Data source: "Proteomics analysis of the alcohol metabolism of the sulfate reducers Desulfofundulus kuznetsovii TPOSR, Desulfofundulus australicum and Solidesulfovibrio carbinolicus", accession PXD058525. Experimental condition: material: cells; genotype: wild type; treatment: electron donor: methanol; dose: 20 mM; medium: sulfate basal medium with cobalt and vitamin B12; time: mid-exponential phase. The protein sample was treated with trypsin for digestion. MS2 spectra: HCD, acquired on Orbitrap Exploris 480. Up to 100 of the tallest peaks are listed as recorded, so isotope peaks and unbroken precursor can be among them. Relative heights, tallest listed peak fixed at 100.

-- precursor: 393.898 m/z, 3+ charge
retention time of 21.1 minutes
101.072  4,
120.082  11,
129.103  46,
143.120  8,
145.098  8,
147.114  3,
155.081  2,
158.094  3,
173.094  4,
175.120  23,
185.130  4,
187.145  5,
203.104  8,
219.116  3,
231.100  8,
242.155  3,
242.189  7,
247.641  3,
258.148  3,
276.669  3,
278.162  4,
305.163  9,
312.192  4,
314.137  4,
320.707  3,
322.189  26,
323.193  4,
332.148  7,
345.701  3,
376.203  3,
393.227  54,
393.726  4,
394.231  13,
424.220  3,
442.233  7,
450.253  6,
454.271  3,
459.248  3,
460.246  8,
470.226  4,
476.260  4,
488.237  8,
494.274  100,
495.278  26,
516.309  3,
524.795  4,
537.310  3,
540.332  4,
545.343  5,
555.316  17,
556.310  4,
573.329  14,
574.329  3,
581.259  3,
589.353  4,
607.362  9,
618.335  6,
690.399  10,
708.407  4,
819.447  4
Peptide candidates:
* LKTETLTAFR, 98%
Chemical formula: C53H90N14O16 | Explained intensity: 62% | Bonds covered: 6 of 9 | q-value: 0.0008 | Protein: Phosphate-specific transport system accessory protein PhoU (phoU, A0A4P6I4R3) | Observed mass: 1178.672 Da
Peaks accounted for:
mz,ion
175.120,y1+ +R
322.189,y2+ +F
494.274,y4+ +TA
247.641,y4++
607.362,y5+ +L
708.407,y6+ +T
242.189,b2+ +LK
573.329,b5+ +TET
158.094,y1-NH3+
305.163,y2-NH3+
376.203,y3-NH3+
476.260,y4-H2O+
589.353,y5-H2O+
690.399,y6-H2O+
345.701,y6-H2O++
819.447,y7-H2O+
524.795,y9-H2O++
454.271,b4-H2O+
555.316,b5-H2O+
556.310,b5-NH3+
278.162,b5-H2O++
145.098,int TA-CO
173.094,int TA
203.104,int TE-CO
219.116,int AF
231.100,int TE
314.137,int TET-H2O
332.148,int TET
460.246,int KTET
120.082,imm F
323.193,y2+ isotope
495.278,y4+ isotope
574.329,b5+ isotope